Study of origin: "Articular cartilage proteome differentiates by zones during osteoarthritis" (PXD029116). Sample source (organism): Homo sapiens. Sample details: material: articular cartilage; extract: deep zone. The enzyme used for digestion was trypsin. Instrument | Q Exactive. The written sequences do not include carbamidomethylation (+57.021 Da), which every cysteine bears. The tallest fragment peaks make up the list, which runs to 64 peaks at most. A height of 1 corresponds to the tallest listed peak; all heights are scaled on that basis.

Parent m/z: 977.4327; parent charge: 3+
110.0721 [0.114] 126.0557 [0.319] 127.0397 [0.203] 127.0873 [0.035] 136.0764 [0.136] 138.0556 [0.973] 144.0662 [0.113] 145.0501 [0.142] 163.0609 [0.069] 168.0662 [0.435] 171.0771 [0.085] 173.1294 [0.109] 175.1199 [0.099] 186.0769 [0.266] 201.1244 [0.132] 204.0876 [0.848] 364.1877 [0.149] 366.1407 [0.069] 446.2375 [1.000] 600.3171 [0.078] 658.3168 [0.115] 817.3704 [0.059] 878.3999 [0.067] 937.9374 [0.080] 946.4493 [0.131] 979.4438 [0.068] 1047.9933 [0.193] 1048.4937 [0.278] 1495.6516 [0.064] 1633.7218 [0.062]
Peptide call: TVYVHANQTGYPDPSSR plus an N-glycan near 1038 Da; its composition is open [fairly confident, 90%]
Neutral mass: 2929.276 Da
Ion assignments: 175.1199 = y1, 446.2375 = y4, 658.3168 = y6, 878.3999 = y8, 979.4438 = y9, 201.1244 = b2, 364.1877 = b3, 600.3171 = b5, 173.1294 = a2, 138.0556 = HexNAc fragment, 144.0662 = HexNAc fragment, 168.0662 = HexNAc-2H2O, 186.0769 = HexNAc-H2O, 204.0876 = HexNAc, 366.1407 = HexHexNAc, 946.4493 = Y0++, 1047.9933 = Y1++, 110.0721 = imm(H), 136.0764 = imm(Y), 1048.4937 = Y1++ isotope